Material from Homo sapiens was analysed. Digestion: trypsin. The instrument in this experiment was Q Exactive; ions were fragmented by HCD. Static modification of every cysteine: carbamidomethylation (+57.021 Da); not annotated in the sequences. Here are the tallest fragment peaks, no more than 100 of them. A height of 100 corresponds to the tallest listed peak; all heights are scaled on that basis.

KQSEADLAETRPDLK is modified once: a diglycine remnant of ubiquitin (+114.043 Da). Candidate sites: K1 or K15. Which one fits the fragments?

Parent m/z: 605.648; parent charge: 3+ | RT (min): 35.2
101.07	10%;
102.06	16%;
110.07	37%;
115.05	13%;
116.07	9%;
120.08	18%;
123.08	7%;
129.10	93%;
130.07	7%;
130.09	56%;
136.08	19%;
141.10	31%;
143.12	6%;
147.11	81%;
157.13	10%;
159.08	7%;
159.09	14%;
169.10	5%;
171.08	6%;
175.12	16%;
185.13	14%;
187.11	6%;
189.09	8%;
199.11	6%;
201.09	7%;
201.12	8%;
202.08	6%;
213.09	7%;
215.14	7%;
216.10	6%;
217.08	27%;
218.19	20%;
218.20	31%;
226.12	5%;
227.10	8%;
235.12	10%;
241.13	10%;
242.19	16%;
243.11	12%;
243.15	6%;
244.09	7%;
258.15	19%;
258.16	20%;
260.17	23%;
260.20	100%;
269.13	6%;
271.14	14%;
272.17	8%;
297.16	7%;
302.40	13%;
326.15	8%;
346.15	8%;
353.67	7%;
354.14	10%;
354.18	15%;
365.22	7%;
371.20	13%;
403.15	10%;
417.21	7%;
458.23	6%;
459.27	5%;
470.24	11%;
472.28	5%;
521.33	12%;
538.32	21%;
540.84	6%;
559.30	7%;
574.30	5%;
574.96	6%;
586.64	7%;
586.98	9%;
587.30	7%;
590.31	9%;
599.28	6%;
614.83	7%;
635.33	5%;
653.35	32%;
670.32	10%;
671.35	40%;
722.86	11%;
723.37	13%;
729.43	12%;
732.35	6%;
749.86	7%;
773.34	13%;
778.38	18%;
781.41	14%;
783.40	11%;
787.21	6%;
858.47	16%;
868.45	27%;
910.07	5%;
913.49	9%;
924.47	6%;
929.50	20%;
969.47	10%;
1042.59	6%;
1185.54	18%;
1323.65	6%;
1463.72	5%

Placement on K1 fits y1 at 147.11, y2 at 260.20 and y8 at 929.50; placement on K15 does not. site: K1 | peptide: K(gg)QSEADLAETRPDLK.

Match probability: 0.99
Peaks accounted for: Q immonium 101.07; E immonium 102.06; y1-H2O 129.10; y1-NH3 130.09; y1 147.11; y2-H2O 242.19; y2 260.20; b2-NH3 354.18; y6++ 365.22; b2 371.20; int SEAD 403.15; b3 458.23; b8-H2O++ 470.24; y4 472.28; y11++ 614.83; y13++ 722.86; y6 729.43; b6 773.34; b13++ 778.38; y7 858.47; y8 929.50; y9 1042.59